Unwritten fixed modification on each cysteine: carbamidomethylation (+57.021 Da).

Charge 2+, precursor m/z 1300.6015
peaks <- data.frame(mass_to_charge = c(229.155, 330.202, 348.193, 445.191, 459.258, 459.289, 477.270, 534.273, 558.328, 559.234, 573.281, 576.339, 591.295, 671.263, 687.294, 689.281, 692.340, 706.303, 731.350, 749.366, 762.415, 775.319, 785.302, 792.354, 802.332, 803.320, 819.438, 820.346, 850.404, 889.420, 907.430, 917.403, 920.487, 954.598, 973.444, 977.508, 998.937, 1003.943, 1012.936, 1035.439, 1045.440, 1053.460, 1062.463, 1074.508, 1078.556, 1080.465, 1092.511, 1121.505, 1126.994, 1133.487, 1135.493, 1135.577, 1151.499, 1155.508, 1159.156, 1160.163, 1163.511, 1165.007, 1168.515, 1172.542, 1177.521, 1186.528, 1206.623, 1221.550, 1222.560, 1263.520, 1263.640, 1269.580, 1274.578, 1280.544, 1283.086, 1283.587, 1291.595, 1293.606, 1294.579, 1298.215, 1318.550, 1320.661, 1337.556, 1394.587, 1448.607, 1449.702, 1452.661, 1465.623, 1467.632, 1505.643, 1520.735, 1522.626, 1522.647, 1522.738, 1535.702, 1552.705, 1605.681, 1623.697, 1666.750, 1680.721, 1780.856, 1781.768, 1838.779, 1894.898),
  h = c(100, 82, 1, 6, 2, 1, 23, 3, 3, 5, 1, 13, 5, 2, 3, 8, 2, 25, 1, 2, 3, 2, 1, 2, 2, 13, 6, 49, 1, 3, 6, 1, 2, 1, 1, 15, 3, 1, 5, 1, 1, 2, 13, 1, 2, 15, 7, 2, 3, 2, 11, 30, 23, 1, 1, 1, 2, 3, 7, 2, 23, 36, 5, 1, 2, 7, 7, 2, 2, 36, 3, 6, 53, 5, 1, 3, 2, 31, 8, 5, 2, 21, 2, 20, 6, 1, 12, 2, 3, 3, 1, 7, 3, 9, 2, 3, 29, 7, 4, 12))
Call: DTVENFNPYAEGGAGTGTGWVFTPL
Match probability: 99%
Other possibilities: none
Modified residues: none
Theoretical neutral mass: 2599.1867 Da
Measured neutral mass: 2599.188 Da
Identified fragments: y2 = 229.155 | y3 = 330.202 | precursor-H2O++ = 1291.595 | b7 = 820.346 | b11 = 1280.544 | y14 = 1320.661 | y11 = 1135.577 | y18 = 1780.856 | b6 = 706.303 | y4 = 477.270 | b10 = 1151.499 | y15 = 1449.702 | b14 = 1465.623 | y9 = 977.508 | b9 = 1080.465 | b9-H2O = 1062.463 | b7-NH3 = 803.320 | y5 = 576.339 | y16 = 1520.735 | y19 = 1894.898 | b16 = 1623.697 | b12 = 1337.556 | b6-NH3 = 689.281 | b11-NH3 = 1263.520 | b18 = 1781.768 | y13 = 1263.640 | b4 = 445.191 | y7 = 819.438 | y12 = 1206.623 | b5 = 559.234 | b13 = 1394.587 | b19 = 1838.779 | y6 = 762.415 | b16-H2O = 1605.681 | b15 = 1522.647 | b17 = 1680.721 | y5-H2O = 558.328 | internal WVFT = 534.273 | y8 = 920.487 | b14-NH3 = 1448.607 | y10 = 1078.556 | y4-H2O = 459.258 | b7-H2O = 802.332 | a7 = 792.354 | b10-H2O = 1133.487 | b8 = 917.403 | internal VFT = 348.193

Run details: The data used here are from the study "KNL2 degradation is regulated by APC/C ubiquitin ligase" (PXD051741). The sample originates from Arabidopsis thaliana. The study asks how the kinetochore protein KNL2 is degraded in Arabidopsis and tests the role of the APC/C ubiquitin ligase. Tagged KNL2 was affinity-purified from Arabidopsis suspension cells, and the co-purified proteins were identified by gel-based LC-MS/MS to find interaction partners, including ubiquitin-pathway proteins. The sample: extract: IgG bead affinity purification, in-gel tryptic digest. Digestion was done with trypsin. Data acquired on maXis.